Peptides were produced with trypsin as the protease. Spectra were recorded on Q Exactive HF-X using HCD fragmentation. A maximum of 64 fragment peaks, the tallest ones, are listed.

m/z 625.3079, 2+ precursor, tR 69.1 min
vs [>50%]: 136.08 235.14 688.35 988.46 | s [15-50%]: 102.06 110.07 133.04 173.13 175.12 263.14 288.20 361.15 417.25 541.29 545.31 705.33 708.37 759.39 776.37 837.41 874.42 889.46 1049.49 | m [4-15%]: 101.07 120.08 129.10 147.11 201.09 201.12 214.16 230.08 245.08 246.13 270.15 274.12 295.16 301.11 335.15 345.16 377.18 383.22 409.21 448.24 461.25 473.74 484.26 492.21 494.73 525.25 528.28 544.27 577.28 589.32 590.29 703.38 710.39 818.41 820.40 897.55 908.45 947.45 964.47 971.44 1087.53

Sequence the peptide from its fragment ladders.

The precursor at m/z 625.3079 with charge 2+ has a neutral mass of 1248.601 Da.

y ladder (C-terminus first), start = water + proton (19.018):
y1 175.12: +156.10 = R
y2 335.15: +160.03 = C(+57.02)
y4 577.28: +242.13 = tentatively E + L/I, or K + N, order unknown
y5 705.33: +128.05 = Q
y6 776.37: +71.04 = A
y7 889.46: +113.09 = L/I
y8 1049.49: +160.03 = C(+57.02)
Final y -> MH+: 200.12 = tentatively L/I + S, or T + V, order unknown

b ions read from the N-terminal end; the starting point is a proton (1.007):
b2 201.12: +200.11 = tentatively L/I + S, or T + V, order unknown
b3 361.15: +160.03 = C(+57.02)

Together the steps give [gap 200.11]C(cam)LAQ[gap 242.13]C(cam)R, with each open stretch written as its mass. Each L may be isoleucine.

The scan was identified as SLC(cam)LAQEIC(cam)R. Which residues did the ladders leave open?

200.11 Da is SL, whose residues add up to 200.116.
242.13 Da is EI, whose residues add up to 242.127.
The peptide's calculated mass is 1248.595 Da.

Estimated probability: 99%
Annotation: 101.07 = Q immonium; 102.06 = E immonium; 133.04 = C(cam) immonium; 173.13 = a2; 175.12 = y1; 201.12 = b2; 335.15 = y2; 361.15 = b3; 525.25 = y8²⁺; 577.28 = y4; 705.33 = y5; 776.37 = y6; 889.46 = y7; 1049.49 = y8
Likely also present: QLVHELDEAEYQEIR (3+), giving 288.20 = y2; 417.25 = y3; 545.31 = y4; 708.37 = y5; 837.41 = y6; 908.45 = y7; 964.47 = b8